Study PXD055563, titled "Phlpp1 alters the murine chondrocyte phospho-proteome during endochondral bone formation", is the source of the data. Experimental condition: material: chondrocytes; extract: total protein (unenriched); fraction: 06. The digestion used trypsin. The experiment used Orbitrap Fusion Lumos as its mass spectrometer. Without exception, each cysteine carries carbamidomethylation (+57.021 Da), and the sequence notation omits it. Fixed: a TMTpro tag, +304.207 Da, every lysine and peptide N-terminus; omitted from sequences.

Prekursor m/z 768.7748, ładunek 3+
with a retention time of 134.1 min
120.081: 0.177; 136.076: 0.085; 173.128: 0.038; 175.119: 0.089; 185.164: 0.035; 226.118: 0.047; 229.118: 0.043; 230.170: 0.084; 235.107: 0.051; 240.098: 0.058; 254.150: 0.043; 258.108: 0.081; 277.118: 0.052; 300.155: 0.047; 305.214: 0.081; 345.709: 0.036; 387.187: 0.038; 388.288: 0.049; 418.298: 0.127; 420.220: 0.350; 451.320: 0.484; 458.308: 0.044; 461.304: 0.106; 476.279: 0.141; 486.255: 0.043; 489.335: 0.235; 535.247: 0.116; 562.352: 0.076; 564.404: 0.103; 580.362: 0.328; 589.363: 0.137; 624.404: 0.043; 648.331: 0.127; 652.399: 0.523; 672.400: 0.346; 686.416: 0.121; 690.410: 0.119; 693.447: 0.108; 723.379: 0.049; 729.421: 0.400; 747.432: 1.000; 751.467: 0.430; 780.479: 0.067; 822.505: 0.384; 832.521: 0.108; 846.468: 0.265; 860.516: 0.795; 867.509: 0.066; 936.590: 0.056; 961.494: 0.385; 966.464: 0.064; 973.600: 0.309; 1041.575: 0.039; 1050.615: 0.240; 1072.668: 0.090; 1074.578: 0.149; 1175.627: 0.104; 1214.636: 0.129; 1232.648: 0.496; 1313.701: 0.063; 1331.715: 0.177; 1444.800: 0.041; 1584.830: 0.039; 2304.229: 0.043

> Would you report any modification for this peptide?
None to report.

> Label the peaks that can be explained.
y1 = 175.119; int. LD = 229.118; whole tag = 305.214; int. GTLD = 387.187; y4 = 420.220; b3 = 476.279; y5 = 535.247; b4 = 589.363; y6 = 648.331; b5-H2O = 672.400; b5 = 690.410; b6-H2O = 729.421; b6 = 747.432; a7 = 832.521; y8 = 846.468; b7 = 860.516; y9 = 961.494; b8 = 973.600; b9 = 1072.668; y10 = 1074.578; y11 = 1175.627; y12-H2O = 1214.636; y12 = 1232.648; y13-H2O = 1313.701; y13 = 1331.715; y14 = 1444.800

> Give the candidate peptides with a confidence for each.
GGGLTGLLVGTLDVVLDSSAR [almost certain]

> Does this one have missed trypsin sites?
No, none.

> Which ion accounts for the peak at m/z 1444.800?
m/z 1444.800 is identified as y14, representing the last 14 residues (LVGTLDVVLDSSAR), charge 1+.